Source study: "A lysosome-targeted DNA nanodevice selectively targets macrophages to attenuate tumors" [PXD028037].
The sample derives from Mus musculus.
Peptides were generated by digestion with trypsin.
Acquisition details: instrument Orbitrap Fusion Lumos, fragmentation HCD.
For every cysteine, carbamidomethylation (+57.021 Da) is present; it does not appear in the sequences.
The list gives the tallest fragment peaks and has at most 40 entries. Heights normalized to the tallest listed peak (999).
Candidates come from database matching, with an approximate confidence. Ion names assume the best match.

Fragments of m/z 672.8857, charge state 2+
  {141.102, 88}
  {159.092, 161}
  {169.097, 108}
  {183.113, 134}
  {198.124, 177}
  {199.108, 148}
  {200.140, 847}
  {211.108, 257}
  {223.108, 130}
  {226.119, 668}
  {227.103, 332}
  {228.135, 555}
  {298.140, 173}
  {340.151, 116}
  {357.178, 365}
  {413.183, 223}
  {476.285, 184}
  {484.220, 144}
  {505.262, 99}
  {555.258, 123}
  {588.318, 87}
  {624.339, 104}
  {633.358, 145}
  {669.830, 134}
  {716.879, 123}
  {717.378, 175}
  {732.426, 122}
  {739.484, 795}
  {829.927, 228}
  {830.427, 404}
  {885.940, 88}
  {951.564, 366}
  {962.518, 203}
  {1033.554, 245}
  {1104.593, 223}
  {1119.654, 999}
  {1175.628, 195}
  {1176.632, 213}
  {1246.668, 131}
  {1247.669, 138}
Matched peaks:
- y6, 739.484
- y8, 951.564
- y8^2+, 476.285
- y10, 1119.654
- b2, 226.119
- a2, 198.124
Interpretation: PQPAPDPLLLQR [low]